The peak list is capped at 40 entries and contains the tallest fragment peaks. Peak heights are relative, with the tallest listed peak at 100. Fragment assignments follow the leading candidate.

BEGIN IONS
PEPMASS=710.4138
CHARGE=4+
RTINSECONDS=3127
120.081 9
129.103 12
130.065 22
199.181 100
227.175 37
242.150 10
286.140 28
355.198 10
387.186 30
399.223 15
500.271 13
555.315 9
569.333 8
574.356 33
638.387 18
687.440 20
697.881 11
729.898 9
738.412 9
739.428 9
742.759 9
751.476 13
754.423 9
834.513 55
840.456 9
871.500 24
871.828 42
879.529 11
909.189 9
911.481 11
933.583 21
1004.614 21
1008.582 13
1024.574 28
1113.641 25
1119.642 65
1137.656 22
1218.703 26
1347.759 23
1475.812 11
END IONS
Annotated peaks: y5+ = 574.356, y6+ +I = 687.440, y7+ +F = 834.513, y8+ +V = 933.583, y9+ +A = 1004.614, y10+ +D = 1119.642, y11+ +V = 1218.703, y12+ +E = 1347.759, y13+ +Q = 1475.812, y13++ = 738.412, y20++ = 1113.641, y20+++ = 742.759, y24+++ = 871.500, y25+++ +L = 909.189, b2+ +IL = 227.175, b4+ +GD = 399.223, b11+ = 1137.656, b11++ = 569.333, y1-H2O+ = 129.103, y13-NH3++ = 729.898, a2+ = 199.181, int LQ = 242.150, int LGD = 286.140, int PEK = 355.198, int GDIT = 387.186, int PEKVAI = 638.387, imm F = 120.081, y24+++ 13C = 871.828
Candidate sequences:
#1 ILGDITPEKVAILQEVDAVFIGELKK (99%)
Mods: none
Chemical formula: C131H220N30O39
Calculated mass: 2837.6154 Da
Mass error: +3.8 ppm
Source protein: GMP synthase [glutamine-hydrolyzing] (guaA, F0RH22)
Location: 398-423
Observed mass: 2837.626 Da
Order not shown by the fragments: G3-D4, I5-T6, P7-A11, G22-K26

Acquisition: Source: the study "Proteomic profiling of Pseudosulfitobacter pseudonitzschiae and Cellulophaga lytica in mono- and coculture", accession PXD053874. The study covers Cellulophaga lytica and Pseudosulfitobacter pseudonitzschiae. Conditions of this sample: material: cells from agar colonies; medium: RMAR agar (1.2% agar). The enzyme used for digestion was trypsin. Fragmentation was carried out by HCD, with Orbitrap Exploris 480 as the instrument.